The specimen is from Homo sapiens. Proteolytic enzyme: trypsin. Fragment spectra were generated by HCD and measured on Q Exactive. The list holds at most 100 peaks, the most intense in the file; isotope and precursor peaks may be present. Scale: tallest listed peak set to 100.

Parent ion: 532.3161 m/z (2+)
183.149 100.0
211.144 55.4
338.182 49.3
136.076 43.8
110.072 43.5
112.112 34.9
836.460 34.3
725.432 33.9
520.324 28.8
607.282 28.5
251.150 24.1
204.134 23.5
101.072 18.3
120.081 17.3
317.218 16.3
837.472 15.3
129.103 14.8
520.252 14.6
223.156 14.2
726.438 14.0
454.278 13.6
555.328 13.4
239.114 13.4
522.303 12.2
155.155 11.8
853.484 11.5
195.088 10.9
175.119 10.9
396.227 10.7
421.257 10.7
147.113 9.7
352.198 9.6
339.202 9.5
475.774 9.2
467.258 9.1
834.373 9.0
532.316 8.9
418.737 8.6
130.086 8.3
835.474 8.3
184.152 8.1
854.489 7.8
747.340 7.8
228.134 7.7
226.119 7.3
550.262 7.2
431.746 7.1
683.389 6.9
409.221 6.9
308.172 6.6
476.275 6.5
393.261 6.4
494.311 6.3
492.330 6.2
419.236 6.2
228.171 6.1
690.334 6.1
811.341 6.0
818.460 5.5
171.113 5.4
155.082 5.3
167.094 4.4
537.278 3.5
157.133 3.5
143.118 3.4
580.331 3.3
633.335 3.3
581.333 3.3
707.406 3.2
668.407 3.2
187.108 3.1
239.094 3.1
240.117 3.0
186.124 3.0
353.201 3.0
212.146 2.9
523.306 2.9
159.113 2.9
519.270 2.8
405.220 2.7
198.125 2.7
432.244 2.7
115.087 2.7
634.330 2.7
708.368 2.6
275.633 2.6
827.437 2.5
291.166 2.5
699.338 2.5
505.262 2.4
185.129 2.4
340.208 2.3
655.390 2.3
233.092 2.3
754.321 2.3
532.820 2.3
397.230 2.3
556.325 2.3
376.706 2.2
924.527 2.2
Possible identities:
#1 [Delta:H(2)C(2)]-LAQGLTHLGK (0.80)
Measured neutral mass: 1062.618 Da
Matched peaks:
101.072	imm. Q
110.072	imm. H
112.112	a1
129.103	y1-H2O
130.086	y1-NH3
143.118	int(GL-CO)
147.113	y1
171.113	int(GL)
183.149	a2
184.152	a2 iso1
186.124	y2-H2O
187.108	y2-NH3
204.134	y2
211.144	b2
212.146	b2 iso1
223.156	int(HL-CO)
239.114	int(TH)
240.117	int(TH) iso1
251.150	int(HL)
308.172	int(HLG)
317.218	y3
339.202	b3
340.208	b3 iso1
352.198	int(LTH)
353.201	int(LTH) iso1
396.227	b4
397.230	b4 iso1
409.221	int(GLTH)
418.737	y8-NH3++
419.236	y8-NH3++ iso1
454.278	y4
532.316	precursor++
532.820	precursor++ iso1
555.328	y5
668.407	y6
725.432	y7
726.438	y7 iso1
835.474	y8-H2O
836.460	y8-NH3
853.484	y8
854.489	y8 iso1
924.527	y9